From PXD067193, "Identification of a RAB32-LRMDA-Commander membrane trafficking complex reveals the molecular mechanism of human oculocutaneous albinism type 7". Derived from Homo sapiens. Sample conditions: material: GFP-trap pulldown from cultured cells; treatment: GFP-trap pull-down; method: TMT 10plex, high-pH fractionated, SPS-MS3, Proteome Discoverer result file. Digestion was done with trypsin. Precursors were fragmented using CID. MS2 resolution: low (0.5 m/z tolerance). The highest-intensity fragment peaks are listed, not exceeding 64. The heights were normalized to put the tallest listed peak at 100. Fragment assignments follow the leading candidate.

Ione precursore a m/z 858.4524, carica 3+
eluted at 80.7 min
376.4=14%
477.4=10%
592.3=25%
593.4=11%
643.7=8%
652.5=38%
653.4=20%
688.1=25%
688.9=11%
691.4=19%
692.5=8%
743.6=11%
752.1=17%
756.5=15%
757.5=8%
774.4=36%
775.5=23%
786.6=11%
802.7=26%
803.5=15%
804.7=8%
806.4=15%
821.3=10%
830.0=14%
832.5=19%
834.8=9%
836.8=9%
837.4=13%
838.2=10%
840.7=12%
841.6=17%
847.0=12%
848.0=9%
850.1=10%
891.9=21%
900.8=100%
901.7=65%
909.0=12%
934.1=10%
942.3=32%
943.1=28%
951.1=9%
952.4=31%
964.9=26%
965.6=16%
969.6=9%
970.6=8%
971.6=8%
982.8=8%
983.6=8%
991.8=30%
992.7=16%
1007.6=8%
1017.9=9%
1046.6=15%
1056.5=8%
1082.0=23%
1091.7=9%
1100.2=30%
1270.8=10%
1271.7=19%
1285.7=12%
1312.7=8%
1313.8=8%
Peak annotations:
- y1 +K[+229.1629], 376.4
- y2 +T, 477.4
- y3 +D, 592.3
- y4 +V, 691.4
- y7 +GQM, 1007.6
- y10 2+ +PQA, 652.5
- y11 2+ +A, 688.1
- y12 2+ +Q, 752.1
- y13 2+ +T, 802.7
- y15 2+ +PV, 900.8
- y16 2+ +Q, 964.9
- b8, 774.4
- b13, 1270.8
- b19 2+, 942.3
- b20 2+ +V, 991.8
- y10-H2O, 1285.7
- y18-NH3 2+, 1056.5
- b10-H2O, 952.4
- y3 iso1, 593.4
- y4 iso1, 692.5
- b8 iso1, 775.5
Likeliest peptide: TVTSGSIQPVTQAPQAGQMVDTK[+229.1629]
Confidence in the match: 99%
Modifications: a TMT 6/10/11-plex tag on K23
Calculated monoisotopic mass: 2572.3370 Da
Mass error: -0.6 ppm
Share of listed intensity explained: 46%
Backbone bonds with an ion: 11 of 22
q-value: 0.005
Protein: Rab11 family-interacting protein 5 (RAB11FIP5, Q9BXF6)
Protein positions: 561-583
Taxon: Homo sapiens
Residues whose order the peaks leave open: T1-I7, P9-V10, P14-A16, G17-M19